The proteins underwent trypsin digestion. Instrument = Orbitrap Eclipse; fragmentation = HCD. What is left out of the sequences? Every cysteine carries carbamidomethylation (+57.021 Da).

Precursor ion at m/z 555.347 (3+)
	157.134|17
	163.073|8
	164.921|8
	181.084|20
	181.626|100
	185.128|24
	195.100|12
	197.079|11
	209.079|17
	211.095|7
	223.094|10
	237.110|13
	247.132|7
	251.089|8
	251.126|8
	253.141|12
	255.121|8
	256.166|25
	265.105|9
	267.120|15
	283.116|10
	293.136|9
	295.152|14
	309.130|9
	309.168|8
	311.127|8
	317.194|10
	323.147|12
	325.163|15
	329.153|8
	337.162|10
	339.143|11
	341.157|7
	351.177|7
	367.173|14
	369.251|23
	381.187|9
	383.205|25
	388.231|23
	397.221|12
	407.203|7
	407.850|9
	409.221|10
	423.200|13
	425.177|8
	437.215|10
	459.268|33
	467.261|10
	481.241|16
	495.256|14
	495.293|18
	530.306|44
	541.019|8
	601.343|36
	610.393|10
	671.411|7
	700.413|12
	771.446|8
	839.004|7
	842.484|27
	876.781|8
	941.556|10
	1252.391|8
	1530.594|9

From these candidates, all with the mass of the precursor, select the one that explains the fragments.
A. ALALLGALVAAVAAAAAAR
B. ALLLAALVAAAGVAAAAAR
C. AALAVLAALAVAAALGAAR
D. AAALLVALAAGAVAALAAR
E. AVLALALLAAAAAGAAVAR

Choose A, ALALLGALVAAVAAAAAAR. b and y ions matched to peaks: 13 for A, 5 for B, 4 for C, 4 for D and 0 for E.

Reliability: 99%
Peak identities: y3 +AAR (317.194), y4 +A (388.231), y5 +A (459.268), y6 +A (530.306), y7 +A (601.343), y8 +V (700.413), y9 +A (771.446), y10 +A (842.484), y11 +V (941.556), b2 +AL (185.128), b3 +A (256.166), b4 +L (369.251), b7 +LGA (610.393), a2 (157.134)